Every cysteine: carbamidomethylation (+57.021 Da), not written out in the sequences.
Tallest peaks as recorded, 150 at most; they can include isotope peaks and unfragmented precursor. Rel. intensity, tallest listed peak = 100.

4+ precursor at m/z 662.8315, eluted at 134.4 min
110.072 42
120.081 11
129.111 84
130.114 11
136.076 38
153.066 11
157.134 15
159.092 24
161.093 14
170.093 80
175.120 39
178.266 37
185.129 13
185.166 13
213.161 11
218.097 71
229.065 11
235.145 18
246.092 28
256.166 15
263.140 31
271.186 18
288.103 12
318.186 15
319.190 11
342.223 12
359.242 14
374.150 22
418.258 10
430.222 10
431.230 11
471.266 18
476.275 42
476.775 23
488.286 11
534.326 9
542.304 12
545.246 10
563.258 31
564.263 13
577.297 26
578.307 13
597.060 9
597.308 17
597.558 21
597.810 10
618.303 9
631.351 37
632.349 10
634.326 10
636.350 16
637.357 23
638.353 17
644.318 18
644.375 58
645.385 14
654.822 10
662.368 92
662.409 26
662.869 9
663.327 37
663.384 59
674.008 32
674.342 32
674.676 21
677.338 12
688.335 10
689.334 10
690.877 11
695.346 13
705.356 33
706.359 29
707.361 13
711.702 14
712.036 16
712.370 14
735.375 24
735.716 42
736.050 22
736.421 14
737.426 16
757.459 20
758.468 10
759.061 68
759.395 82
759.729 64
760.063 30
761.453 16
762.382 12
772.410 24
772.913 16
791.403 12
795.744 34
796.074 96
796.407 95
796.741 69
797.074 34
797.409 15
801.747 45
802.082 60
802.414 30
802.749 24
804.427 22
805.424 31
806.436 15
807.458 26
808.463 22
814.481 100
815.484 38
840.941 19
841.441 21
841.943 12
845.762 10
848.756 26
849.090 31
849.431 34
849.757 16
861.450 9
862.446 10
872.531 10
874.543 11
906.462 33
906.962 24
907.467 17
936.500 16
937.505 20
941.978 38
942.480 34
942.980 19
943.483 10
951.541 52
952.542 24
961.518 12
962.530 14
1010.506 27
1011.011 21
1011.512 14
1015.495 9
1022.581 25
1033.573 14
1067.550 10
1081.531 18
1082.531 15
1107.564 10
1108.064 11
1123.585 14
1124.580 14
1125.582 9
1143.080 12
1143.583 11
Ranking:
1. NMQAALHAMHYMNLAHGLGVEAIR (99%)
Mods: none | Formula: C114H182N36O31S3 | Bonds covered: 19 of 23 | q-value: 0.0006 | Source protein: Beta-glucosidase (bglSch, Q2K441) | Protein positions: 191-214
Labelled peaks:
110.072 Imm-H
136.076 Imm-Y
175.120 y1
218.097 a2
229.065 b2-NH3
246.092 b2
256.166 int. AAL
359.242 y3
374.150 b3
476.275 y9(2+)
476.775 y9(2+) 13C
488.286 y4
634.326 y23(4+)
644.375 y6
674.008 y18(3+)
674.342 y18(3+) 13C
674.676 y18(3+) 13C2
690.877 y13(2+)
711.702 y19(3+)
712.036 y19(3+) 13C
712.370 y19(3+) 13C2
735.375 y20(3+)
735.716 y20(3+) 13C
736.050 y20(3+) 13C2
757.459 y7
758.468 y7 13C
759.061 y21(3+)
759.395 y21(3+) 13C
759.729 y21(3+) 13C2
760.063 y21(3+) 13C3
772.410 y14(2+)
772.913 y14(2+) 13C
801.747 y22(3+)
802.082 y22(3+) 13C
802.414 y22(3+) 13C2
802.749 y22(3+) 13C3
814.481 y8
815.484 y8 13C
840.941 y15(2+)
841.441 y15(2+) 13C
841.943 y15(2+) 13C2
906.462 y16(2+)
906.962 y16(2+) 13C
907.467 y16(2+) 13C2
941.978 y17(2+)
942.480 y17(2+) 13C
942.980 y17(2+) 13C2
943.483 y17(2+) 13C3
951.541 y9
952.542 y9 13C
1010.506 y18(2+)
1011.011 y18(2+) 13C
1011.512 y18(2+) 13C2
1022.581 y10

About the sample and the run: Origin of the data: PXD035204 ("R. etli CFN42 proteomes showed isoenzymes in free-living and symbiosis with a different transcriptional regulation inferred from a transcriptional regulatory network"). Sample from Rhizobium etli CFN 42. Experimental condition: strain: CFN42; material: free-living cells; setting: free-living culture; time: 6 h growth; medium: minimal medium with ammonium chloride and succinate. The proteins underwent trypsin digestion. Acquisition details: instrument LTQ, fragmentation HCD.